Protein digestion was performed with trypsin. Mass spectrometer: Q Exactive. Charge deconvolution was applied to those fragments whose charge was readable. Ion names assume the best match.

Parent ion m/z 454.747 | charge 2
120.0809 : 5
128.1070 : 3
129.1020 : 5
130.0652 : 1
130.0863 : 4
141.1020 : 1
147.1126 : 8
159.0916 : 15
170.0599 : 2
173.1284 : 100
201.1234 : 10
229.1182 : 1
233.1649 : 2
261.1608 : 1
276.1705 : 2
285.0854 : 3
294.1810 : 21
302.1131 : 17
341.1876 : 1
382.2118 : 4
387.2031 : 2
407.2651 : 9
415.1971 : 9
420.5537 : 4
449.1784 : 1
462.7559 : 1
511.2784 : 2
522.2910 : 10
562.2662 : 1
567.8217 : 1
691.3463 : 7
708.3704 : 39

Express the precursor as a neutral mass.
It is 907.479 Da, since (m/z − 1.00728) × 2 gives that value.

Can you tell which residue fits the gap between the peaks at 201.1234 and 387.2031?
Difference 186.0797, in line with tryptophan (W) (residue mass 186.0793).

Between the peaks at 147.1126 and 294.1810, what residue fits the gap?
Here the gap is 147.0684, a match for phenylalanine (F) with its residue mass of 147.0684.

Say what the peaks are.
147.1126 (y1), 294.1810 (y2), 407.2651 (y3), 522.2910 (y4), 708.3704 (y5), 201.1234 (b2), 387.2031 (b3), 129.1020 (y1-18), 130.0863 (y1-17), 276.1705 (y2-18), 691.3463 (y5-17), 173.1284 (a2), 229.1182 (int DI), 233.1649 (int IF-28), 261.1608 (int IF), 302.1131 (int WD), 415.1971 (int LWD), 562.2662 (int WDIF), 120.0809 (immonium F), 159.0916 (immonium W)

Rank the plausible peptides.
1) SLWDIFK - 95%

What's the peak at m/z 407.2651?
m/z 407.2651 is labelled y3, which refers to the last 3 residues (IFK), charge 1+.

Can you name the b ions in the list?
b2 and b3.